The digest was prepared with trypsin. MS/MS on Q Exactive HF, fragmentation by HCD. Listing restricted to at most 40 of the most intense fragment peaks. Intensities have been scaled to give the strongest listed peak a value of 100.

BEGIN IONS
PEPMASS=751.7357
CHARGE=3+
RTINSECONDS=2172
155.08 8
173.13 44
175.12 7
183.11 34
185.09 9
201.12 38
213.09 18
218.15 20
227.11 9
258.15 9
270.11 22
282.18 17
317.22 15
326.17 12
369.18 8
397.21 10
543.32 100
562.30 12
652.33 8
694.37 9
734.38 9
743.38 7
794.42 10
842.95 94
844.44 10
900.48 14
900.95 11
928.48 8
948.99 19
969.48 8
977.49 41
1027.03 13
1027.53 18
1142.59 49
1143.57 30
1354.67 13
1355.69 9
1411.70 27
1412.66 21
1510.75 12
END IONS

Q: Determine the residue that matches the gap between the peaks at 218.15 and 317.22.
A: A residue mass of 99.07, that of valine (V), matches the observed gap of 99.07.

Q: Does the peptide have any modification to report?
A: No, none.

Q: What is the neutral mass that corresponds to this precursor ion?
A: Using (m/z − 1.00728) × 3, the mass is 2252.185 Da.

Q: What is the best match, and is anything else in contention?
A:
1. VTVGPDPSLVYRPDVDPEVAK [99%]

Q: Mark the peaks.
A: 218.15 [y2]; 317.22 [y3]; 543.32 [y5]; 969.48 [y9]; 694.37 [y12^2]; 794.42 [y14^2]; 842.95 [y15^2]; 948.99 [y17^2]; 977.49 [y18^2]; 1027.03 [y19^2]; 201.12 [b2]; 183.11 [b2-H2O]; 282.18 [b3-H2O]; 173.13 [a2]; 155.08 [internal-GP]; 185.09 [internal-PS]; 213.09 [internal-PD]; 270.11 [internal-GPD]; 326.17 [internal-PEV]; 1027.53 [y19^2 isotope]